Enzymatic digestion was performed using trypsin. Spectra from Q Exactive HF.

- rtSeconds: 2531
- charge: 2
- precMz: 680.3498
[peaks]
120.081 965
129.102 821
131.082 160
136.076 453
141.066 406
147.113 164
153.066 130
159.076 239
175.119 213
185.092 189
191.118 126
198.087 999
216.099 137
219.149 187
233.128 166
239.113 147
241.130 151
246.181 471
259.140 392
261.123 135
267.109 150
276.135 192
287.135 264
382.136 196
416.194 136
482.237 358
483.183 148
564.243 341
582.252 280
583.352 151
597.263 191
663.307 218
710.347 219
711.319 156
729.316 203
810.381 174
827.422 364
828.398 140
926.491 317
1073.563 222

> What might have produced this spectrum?
- GTGAFVDEHTVKV 0.99

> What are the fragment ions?
ion	m/z
y2	246.18
y5	583.35
y7	827.42
y8	926.49
y9	1073.56
b2	159.08
b3	216.10
b4	287.14
b2-H2O	141.07
b3-H2O	198.09
b5-H2O	416.19
a2	131.08
a4	259.14
HT internal	239.11
EH internal	267.11
GAF internal	276.14
DEH internal	382.14
DEHT internal	483.18
imm. F	120.08

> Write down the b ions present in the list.
b2, b3 and b4.

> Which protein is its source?
Dihydrolipoyl dehydrogenase (AFUA_2G02100, Q4WIE8, Aspergillus fumigatus), residues 158 to 170.